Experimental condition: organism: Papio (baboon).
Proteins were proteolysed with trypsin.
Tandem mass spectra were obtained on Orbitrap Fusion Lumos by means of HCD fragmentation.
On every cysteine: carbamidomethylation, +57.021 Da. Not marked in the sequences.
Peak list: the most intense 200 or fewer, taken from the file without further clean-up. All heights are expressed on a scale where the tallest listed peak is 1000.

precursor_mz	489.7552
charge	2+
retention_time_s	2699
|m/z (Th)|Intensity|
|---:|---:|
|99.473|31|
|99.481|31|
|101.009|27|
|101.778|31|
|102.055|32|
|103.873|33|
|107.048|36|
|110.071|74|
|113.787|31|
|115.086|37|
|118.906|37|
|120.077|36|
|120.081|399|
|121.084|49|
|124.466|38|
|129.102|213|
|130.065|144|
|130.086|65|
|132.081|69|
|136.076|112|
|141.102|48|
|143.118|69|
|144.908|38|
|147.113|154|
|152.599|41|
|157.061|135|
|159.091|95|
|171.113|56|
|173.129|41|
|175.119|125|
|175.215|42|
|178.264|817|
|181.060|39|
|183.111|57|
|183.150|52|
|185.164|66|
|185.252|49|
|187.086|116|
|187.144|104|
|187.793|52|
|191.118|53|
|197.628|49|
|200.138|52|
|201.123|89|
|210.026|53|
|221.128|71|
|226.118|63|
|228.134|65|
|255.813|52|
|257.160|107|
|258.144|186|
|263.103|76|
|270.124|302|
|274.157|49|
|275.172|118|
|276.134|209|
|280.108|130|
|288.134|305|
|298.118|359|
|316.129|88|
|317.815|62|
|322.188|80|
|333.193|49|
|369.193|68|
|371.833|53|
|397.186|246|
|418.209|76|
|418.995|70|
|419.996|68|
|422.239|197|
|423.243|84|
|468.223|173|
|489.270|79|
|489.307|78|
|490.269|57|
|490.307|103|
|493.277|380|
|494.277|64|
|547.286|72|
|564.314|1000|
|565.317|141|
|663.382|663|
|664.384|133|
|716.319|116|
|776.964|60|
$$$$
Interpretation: EWVAAFQK (very high)
Neutral mass: 977.496 Da
Labelled peaks: a1 at 102.055 | immonium F at 120.081 | immonium F iso1 at 121.084 | y1-18 at 129.102 | y1-17 at 130.086 | int(VA-28) at 143.118 | y1 at 147.113 | immonium W at 159.091 | int(VA) at 171.113 | y2-18 at 257.160 | y2-17 at 258.144 | y2 at 275.172 | int(FQ) at 276.134 | a2 at 288.134 | b2-18 at 298.118 | b2 at 316.129 | b3-18 at 397.186 | int(AAFQ) at 418.209 | y3 at 422.239 | y3 iso1 at 423.243 | b4-18 at 468.223 | y4 at 493.277 | y4 iso1 at 494.277 | y5-17 at 547.286 | y5 at 564.314 | y5 iso1 at 565.317 | y6 at 663.382 | y6 iso1 at 664.384